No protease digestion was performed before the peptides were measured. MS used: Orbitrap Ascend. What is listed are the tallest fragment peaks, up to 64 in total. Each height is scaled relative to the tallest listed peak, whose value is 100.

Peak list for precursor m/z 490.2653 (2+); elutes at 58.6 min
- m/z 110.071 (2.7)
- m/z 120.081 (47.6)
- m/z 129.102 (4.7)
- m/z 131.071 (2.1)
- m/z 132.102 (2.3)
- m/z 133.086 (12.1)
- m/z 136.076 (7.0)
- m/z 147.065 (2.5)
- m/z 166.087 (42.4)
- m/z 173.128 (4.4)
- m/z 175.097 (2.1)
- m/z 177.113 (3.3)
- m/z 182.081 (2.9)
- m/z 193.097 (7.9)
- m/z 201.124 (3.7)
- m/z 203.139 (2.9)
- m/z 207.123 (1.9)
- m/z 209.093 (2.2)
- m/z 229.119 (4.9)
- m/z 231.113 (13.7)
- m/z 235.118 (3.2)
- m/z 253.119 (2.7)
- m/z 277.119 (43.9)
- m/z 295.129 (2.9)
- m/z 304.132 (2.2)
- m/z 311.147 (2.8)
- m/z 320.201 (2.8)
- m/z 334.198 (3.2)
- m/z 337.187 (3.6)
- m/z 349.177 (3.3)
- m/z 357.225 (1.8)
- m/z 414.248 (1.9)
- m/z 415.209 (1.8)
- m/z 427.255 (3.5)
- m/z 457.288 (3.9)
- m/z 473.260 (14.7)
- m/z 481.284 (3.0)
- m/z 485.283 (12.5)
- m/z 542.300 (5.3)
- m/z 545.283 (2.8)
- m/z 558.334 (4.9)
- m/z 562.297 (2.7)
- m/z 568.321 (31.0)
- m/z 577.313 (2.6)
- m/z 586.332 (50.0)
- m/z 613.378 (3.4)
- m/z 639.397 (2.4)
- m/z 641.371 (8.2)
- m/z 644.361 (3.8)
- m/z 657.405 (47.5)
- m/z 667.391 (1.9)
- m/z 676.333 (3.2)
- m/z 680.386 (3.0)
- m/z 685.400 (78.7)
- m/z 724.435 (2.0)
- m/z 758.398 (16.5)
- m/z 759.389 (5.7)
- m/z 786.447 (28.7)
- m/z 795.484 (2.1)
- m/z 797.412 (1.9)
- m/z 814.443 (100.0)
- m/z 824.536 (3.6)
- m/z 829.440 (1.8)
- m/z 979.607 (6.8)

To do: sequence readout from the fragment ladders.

Precursor neutral mass is 978.516 Da (m/z 490.2653, charge state 2+).

b fragments, read from the N-terminus, starting with one proton (1.007):
b(n) 357.225: +356.218 = residues left unassigned
b(n) 414.248: +57.023 = G
b(n) 485.283: +71.035 = A
b(n) 586.332: +101.049 = T
b(n) 685.400: +99.068 = V
b(n) 814.443: +129.043 = E
Final b -> MH+ less water: 147.07 = F

Together the steps give (356.218 Da)GATVEF, with each open stretch written as its mass.

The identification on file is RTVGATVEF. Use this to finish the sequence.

Gap 356.218 -> RTV (356.217)
Whole peptide: calculated 978.513 Da, measured 978.516.

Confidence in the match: 0.99
Interpreted peaks: 166.087 [y1], 295.129 [y2], 357.225 [b3], 414.248 [b4], 485.283 [b5], 586.332 [b6], 685.400 [b7], 814.443 [b8], 277.119 [y2-H2O], 568.321 [b6-H2O], 667.391 [b7-H2O], 334.198 [b7-H2O^2], 797.412 [b8-NH3], 457.288 [a5], 558.334 [a6], 657.405 [a7], 786.447 [a8], 173.128 [internal-TV-CO], 201.124 [internal-TV], 229.119 [internal-VE], 120.081 [imm. F]